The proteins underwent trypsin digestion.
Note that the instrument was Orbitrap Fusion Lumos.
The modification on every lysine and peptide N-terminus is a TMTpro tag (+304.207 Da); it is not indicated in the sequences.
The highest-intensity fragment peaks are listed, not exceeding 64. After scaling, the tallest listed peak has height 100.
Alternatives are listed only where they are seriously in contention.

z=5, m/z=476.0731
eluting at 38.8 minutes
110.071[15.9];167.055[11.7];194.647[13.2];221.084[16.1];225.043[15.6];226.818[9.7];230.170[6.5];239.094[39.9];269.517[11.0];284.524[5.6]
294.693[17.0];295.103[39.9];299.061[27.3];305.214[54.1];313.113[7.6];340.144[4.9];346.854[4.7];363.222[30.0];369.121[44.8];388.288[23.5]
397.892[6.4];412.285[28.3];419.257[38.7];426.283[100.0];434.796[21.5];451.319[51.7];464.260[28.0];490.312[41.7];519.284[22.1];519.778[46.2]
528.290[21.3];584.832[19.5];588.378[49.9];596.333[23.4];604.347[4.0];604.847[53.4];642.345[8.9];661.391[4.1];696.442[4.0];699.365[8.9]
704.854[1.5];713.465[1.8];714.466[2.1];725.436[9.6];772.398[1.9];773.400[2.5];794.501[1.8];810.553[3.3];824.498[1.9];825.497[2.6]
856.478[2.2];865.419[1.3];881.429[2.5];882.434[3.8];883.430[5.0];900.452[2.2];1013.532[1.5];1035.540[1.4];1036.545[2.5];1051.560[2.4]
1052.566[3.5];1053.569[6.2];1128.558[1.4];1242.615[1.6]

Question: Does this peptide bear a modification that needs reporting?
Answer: No, none.

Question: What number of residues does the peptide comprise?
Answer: Residues: 12.

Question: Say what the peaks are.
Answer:
y1 +K 451.319
y2 +H 588.378
y2(2+) 294.693
y3 +H 725.436
y3(2+) 363.222
y4 +M 856.478
y5(2+) +A 464.260
y6(2+) +Q 528.290
y7(2+) +L 584.832
y8(2+) +D 642.345
y9(2+) +N 699.365
b1 +N 419.257
b2(2+) +K 426.283
b3(2+) +Q 490.312
b5(2+) +ND 604.847
b6(2+) +L 661.391
y6-NH3(2+) 519.778
b5-NH3(2+) 596.333
internal-AMH 340.144
Imm-H 110.071
cleaved tag 305.214

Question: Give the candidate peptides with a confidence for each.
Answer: NKQNDLQAMHHK
Assignment confidence: 99%
Also possible: n/a